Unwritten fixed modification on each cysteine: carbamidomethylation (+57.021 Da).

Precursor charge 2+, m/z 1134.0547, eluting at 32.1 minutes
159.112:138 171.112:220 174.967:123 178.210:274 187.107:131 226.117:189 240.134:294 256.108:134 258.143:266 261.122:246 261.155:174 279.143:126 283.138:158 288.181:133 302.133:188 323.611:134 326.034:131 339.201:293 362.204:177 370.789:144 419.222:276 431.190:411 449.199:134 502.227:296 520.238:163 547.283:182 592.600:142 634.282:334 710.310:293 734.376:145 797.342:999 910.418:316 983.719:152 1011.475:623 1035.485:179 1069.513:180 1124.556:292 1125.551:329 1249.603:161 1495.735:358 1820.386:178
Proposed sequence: GISVDGDKGGGSILTLSM(diox)QGTNK (prob. 0.90)
Modified residues: dioxidation on M18
Chemical formula: C92H159N27O37S
Calculated monoisotopic mass: 2266.1111 Da
Intensity explained: 57%
Cleavages seen: 12 of 22
Source protein: non-specific protein-tyrosine kinase (wzc, A5FN22)
Position in protein: 236-258
Order not shown by the fragments: G1-I2, V4-K8, G9-I13, N22-K23
Marked peaks: int. SV-CO (159.11), b2 (171.11), int. SV (187.11), b3-H2O (240.13), b3 (258.14), y2 (261.16), int. SVD (302.13), b4-H2O (339.20), y3 (362.20), y4 (419.22), y5 (547.28), y6 (710.31), y7 (797.34), y8 (910.42), y9 (1011.48), y10 (1124.56), precursor-NH3²⁺ (1125.55), y15 (1495.74)

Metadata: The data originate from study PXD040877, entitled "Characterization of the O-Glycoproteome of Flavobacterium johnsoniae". The biological source of the sample is Flavobacterium johnsoniae UW101. Conditions of this sample: strain: UW101; material: soluble fraction; extract: SDS-PAGE gel bands, trypsin digest. Digestion enzyme: trypsin. Instrument for these spectra: Orbitrap Fusion Lumos.